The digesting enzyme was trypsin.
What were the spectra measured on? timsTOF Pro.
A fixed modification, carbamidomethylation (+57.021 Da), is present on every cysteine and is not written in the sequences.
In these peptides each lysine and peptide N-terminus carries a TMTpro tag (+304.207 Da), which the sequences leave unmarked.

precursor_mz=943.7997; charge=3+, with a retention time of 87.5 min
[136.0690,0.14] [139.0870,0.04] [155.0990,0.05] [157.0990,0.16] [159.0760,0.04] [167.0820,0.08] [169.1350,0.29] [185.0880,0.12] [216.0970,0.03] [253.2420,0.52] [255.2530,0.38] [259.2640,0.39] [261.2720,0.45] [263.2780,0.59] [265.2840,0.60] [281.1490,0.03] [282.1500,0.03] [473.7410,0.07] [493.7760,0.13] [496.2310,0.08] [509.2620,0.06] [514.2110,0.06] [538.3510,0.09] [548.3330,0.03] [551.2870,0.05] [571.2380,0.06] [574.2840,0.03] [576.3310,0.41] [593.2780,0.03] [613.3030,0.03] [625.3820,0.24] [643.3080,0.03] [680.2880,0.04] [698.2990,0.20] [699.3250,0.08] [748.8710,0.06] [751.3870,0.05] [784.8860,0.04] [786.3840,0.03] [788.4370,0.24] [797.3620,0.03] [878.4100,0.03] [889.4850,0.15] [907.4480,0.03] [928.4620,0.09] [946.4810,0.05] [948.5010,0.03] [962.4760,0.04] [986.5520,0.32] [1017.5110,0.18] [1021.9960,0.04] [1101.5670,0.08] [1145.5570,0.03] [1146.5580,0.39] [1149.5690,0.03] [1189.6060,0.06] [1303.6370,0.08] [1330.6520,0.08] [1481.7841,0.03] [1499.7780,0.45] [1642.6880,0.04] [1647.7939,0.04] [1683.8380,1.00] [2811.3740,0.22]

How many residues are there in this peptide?
Residue count: 22.

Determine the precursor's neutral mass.
The neutral mass is 2828.377 Da, from (m/z − 1.00728) × 3.

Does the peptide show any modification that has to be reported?
No, none.

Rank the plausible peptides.
- EAAPDTGAEPSPVDSDPTYSSK (confident)

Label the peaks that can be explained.
159.0760 internal TG
493.7760 y(6)^2
514.2110 internal PVDSD
538.3510 y(2)
548.3330 a(3)
551.2870 y(7)^2
571.2380 internal PDTGAE
576.3310 b(3)
625.3820 y(3)
643.3080 y(9)-H2O^2
784.8860 y(12)-H2O^2
788.4370 y(4)
889.4850 y(5)
928.4620 b(7)-H2O
946.4810 b(7)
962.4760 y(16)-NH3^2
986.5520 y(6)
1017.5110 b(8)
1101.5670 y(7)
1146.5580 b(9)
1303.6370 y(9)
1330.6520 b(11)
1499.7780 y(11)
1683.8380 y(13)